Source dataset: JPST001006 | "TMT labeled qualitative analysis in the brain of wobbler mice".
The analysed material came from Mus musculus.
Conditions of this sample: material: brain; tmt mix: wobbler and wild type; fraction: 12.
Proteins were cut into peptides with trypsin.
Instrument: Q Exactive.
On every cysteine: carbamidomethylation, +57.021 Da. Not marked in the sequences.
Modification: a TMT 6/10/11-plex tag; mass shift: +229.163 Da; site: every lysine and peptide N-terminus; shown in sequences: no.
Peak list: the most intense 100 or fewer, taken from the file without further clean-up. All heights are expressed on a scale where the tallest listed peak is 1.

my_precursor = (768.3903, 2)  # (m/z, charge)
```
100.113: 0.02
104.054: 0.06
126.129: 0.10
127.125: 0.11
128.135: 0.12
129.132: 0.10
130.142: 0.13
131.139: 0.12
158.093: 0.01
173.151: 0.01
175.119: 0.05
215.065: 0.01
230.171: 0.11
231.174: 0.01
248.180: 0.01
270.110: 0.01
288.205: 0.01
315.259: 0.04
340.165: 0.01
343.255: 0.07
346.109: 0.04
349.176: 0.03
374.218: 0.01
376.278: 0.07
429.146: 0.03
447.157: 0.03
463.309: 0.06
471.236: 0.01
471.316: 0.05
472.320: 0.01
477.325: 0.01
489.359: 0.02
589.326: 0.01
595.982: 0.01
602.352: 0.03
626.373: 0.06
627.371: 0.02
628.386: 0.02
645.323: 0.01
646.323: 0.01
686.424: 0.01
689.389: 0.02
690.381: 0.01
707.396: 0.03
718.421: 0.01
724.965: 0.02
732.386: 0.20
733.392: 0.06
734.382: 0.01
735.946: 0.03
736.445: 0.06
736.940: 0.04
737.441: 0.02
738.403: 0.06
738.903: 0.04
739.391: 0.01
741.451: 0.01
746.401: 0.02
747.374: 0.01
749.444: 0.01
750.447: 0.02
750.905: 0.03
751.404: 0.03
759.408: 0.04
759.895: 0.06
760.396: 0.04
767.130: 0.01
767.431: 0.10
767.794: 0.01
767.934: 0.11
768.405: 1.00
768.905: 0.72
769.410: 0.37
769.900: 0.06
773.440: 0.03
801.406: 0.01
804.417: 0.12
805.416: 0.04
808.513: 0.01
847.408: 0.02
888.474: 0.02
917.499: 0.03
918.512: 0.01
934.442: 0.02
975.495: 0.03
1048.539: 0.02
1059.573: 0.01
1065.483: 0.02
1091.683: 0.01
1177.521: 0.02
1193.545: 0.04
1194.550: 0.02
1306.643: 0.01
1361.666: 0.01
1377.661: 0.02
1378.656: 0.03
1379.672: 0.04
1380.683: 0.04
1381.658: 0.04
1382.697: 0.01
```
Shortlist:
1) IQMSN[+0.9840]LMNQAR | 99%
Modifications: deamidation on N5; Theoretical neutral mass: 1534.7799 Da; Matched intensity: 70%; Bonds covered: 9 of 10; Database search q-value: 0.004; Neutral mass: 1534.766 Da; Residues whose order the peaks leave open: Q9-A10
Annotated peaks: prec 2+ 768.405; prec 2+ isotope 768.905; prec 2+ 2nd isotope 769.410; y6 732.386; tag reporter 130.142; tag reporter 128.135; tag reporter 131.139; b5 804.417; cleaved tag 230.171; tag reporter 127.125; tag reporter 126.129; tag reporter 129.132; b1 343.255; prec-NH3 2+ 759.895; imm M 104.054; y6 isotope 733.392; b2 471.316; y1 175.119; a1 315.259; b5 isotope 805.416; y10 1193.545; prec-NH3 2+ isotope 760.396; b6 917.499; b3 602.352; y9 1065.483; y7 847.408; y10 isotope 1194.550; b7 1048.539; b4 689.389; y8 934.442; b10 1361.666; cleaved tag isotope 231.174; b2 isotope 472.320; y1-NH3 158.093; y4-NH3 471.236; y3 374.218